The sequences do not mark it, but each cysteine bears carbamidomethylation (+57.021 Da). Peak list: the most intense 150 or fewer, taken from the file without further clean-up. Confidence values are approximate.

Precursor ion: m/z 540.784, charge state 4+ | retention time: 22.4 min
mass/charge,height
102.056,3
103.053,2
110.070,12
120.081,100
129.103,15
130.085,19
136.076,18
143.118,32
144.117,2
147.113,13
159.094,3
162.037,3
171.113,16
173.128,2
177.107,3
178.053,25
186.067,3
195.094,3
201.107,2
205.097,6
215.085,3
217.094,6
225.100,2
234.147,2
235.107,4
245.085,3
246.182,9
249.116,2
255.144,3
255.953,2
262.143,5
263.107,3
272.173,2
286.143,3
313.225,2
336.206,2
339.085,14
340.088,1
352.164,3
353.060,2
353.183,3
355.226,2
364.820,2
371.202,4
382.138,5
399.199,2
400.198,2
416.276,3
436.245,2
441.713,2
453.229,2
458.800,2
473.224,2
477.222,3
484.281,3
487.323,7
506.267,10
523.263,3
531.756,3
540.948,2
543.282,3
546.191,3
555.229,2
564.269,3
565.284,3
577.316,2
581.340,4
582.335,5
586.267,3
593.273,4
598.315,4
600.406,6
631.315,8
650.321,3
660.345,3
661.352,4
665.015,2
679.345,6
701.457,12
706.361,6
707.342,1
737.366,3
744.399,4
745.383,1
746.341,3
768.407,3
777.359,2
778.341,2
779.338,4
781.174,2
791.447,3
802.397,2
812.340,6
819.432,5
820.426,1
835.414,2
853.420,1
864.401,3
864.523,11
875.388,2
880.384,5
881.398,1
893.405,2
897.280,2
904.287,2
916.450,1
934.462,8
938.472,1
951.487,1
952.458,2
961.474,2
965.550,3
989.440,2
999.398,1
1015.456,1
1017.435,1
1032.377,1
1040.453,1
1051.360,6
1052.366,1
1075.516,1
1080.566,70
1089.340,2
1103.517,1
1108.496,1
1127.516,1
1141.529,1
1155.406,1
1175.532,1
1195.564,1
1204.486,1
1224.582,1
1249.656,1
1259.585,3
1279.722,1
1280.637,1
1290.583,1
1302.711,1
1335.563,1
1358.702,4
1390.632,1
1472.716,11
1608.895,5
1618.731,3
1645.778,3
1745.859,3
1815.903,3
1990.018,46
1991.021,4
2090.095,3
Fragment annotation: 147.113 [y1 +K], 246.182 [y2 +V], 173.128 [y3(2+) +V], 487.323 [y5 +AA], 600.406 [y6 +L], 701.457 [y7 +T], 864.523 [y8 +Y], 1279.722 [y12], 1608.895 [y15 +NSK], 1990.018 [y18 +DEH], 171.113 [b2 +AV], 286.143 [b3 +D], 1815.903 [b17], 129.103 [y1-H2O], 130.085 [y1-NH3], 864.401 [b8-NH3], 143.118 [a2], 1080.566 [p(2+)], 382.138 [DEH internal], 102.056 [immonium E], 110.070 [immonium H], 136.076 [immonium Y], 1991.021 [y18 M+1]
Putative IDs:
1. AVDEHNSKEGTKYTLAAVVK | very strong, 99%
Modifications: none | Chemical formula: C94H154N26O32 | Calculated monoisotopic mass: 2159.1222 Da | Source protein: Cysteine proteinase inhibitor 1 (E5676_scaffold202G002010, A0A5A7SH83) | Residues: 26-45 | Taxon: Cucumis melo | Precursor neutral mass: 2159.107 Da

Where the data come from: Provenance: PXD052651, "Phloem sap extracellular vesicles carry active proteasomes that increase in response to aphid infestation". The specimen is from Cucumis melo var. momordica. Conditions of this sample: material: phloem sap extracellular vesicles. Peptides were generated by digestion with trypsin. These spectra were measured on TripleTOF 5600.